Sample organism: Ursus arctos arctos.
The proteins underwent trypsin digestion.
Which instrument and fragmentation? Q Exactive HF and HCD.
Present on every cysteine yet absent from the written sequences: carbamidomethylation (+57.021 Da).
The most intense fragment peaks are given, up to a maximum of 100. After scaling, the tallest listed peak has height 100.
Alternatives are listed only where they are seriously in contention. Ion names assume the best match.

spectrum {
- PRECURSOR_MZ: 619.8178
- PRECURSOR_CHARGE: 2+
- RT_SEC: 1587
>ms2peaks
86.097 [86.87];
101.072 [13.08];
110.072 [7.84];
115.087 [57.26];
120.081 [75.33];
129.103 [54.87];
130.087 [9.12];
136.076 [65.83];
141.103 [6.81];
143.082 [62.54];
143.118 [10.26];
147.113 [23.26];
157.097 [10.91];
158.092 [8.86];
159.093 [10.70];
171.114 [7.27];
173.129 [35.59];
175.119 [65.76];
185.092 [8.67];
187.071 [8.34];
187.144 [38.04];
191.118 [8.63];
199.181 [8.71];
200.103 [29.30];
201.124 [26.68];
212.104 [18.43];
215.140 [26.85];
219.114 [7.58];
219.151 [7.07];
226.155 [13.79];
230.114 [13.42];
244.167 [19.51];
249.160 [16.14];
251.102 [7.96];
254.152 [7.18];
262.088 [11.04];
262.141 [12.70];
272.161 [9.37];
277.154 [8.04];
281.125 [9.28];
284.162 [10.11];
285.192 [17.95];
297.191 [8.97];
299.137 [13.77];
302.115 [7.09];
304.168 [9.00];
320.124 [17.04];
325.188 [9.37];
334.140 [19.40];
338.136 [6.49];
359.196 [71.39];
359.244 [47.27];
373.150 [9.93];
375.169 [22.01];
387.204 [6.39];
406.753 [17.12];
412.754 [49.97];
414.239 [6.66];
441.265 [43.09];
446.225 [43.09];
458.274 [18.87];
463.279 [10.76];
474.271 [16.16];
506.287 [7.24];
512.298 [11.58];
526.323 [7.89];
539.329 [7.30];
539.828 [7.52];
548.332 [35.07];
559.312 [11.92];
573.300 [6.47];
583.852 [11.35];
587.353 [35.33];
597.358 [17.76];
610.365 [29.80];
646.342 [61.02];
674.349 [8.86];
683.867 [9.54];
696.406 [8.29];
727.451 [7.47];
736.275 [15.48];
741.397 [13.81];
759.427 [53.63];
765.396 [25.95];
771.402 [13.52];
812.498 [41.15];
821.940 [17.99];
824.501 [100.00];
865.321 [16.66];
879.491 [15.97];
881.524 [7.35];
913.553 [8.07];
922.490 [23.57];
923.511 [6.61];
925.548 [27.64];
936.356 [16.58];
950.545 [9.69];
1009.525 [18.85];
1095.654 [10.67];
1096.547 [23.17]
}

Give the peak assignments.
imm(L/I) = 86.10, a_2 = 115.09, y_1-H2O = 129.10, y_1-NH3 = 130.09, imm(Y) = 136.08, b_2 = 143.08, y_1 = 147.11, b_3-H2O = 212.10, b_3 = 230.11, y_2 = 262.14, b_4-H2O = 299.14, SSY-H2O internal = 320.12, SSY internal = 338.14, y_3 = 359.20, y_4 = 446.23, y_5 = 559.31, y_6 = 646.34, y_7 = 759.43, y_8 = 922.49, y_9 = 1009.53, y_10 = 1096.55

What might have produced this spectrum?
AASSYLSLSPDK - 99%

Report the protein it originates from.
Ig-like domain-containing protein (A0A452QA21, Ursus americanus), residues 76 to 87 (shared; other genes: 7).